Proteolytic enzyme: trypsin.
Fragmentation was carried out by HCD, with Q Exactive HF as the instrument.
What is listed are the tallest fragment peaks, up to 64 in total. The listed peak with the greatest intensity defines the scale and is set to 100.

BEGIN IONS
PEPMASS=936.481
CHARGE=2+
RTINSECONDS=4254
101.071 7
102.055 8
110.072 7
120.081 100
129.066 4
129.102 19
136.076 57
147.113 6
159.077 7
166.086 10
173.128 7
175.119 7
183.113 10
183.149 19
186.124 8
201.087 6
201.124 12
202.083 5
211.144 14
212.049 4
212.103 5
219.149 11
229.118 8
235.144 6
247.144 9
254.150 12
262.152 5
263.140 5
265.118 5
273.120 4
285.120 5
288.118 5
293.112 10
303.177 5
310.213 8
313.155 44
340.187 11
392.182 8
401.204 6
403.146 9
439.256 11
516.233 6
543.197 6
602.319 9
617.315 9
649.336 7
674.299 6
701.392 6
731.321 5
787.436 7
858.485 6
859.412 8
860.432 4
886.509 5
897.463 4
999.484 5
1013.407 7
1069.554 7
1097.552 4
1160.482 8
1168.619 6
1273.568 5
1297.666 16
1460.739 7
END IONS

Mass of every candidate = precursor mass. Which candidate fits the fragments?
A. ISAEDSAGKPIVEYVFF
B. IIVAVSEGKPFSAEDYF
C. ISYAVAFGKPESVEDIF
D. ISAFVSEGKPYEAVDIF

A

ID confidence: 0.99
Fragment annotation:
| m/z | ion |
|---|---|
| 101.07 | int. AG-CO |
| 102.06 | imm. E |
| 120.08 | imm. F |
| 129.07 | int. AG |
| 136.08 | imm. Y |
| 159.08 | int. SA |
| 166.09 | y1 |
| 173.13 | a2 |
| 183.11 | b2-H2O |
| 183.15 | int. PI-CO |
| 186.12 | int. GK |
| 201.09 | int. AE |
| 201.12 | b2 |
| 211.14 | int. PI |
| 219.15 | int. VF-CO |
| 229.12 | int. VE |
| 235.14 | int. YV-CO |
| 247.14 | int. VF |
| 254.15 | b3-H2O |
| 263.14 | int. YV |
| 265.12 | int. EY-CO |
| 288.12 | int. SAE |
| 293.11 | int. EY |
| 310.21 | int. PIV |
| 313.16 | y2 |
| 392.18 | int. VEY |
| 401.20 | b4 |
| 403.15 | int. SAED |
| 439.26 | int. PIVE |
| 516.23 | b5 |
| 602.32 | int. PIVEY |
| 649.34 | b13²⁺ |
| 674.30 | b7 |
| 701.39 | int. PIVEYV |
| 731.32 | b8 |
| 859.41 | b9 |
| 1069.55 | b11 |
| 1168.62 | b12 |
| 1297.67 | b13 |
| 1460.74 | b14 |